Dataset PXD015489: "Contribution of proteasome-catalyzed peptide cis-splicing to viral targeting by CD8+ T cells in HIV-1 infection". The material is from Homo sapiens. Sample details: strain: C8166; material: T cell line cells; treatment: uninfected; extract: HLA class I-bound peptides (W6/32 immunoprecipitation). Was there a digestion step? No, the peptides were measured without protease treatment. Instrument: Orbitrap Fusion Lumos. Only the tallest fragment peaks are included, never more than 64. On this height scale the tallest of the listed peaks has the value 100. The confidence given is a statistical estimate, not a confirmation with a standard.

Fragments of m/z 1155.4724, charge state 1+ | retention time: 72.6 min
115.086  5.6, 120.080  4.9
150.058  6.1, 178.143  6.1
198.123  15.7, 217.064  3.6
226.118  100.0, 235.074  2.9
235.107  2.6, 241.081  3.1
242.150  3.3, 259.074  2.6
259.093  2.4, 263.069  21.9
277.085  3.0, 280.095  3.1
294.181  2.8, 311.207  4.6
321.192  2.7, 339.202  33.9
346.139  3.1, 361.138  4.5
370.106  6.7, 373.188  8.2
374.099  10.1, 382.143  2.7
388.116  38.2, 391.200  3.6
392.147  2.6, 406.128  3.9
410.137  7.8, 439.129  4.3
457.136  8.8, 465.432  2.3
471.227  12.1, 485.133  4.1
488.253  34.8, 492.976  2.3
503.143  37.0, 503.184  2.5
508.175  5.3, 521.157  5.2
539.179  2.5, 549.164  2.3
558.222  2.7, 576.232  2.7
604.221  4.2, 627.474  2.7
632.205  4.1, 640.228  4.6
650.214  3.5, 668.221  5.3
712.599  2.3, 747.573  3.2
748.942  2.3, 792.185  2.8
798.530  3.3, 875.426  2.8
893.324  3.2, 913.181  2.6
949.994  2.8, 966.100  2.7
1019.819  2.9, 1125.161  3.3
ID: EEM[Oxidation]DFPQLM [99%]
Formula: C49H74N10O18S2 | Calculated monoisotopic mass: 1154.4624 Da | Mass error: +2.4 ppm | Explained intensity: 36% | Cleavages seen: 7 of 8 | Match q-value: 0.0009 | Order not shown by the fragments: none
Explained peaks:
- 150.058: y1
- 391.200: y3
- 488.253: y4
- 259.093: b2
- 406.128: b3
- 521.157: b4
- 668.221: b5
- 893.324: b7
- 373.188: y3-H2O
- 471.227: y4-NH3
- 503.143: b4-H2O
- 604.221: b5-CH4SO
- 650.214: b5-H2O
- 640.228: a5
- 339.202: int(PQL)
- 410.137: int(M[Oxidation]DF)
- 539.179: int(EM[Oxidation]DF)
- 120.080: immonium F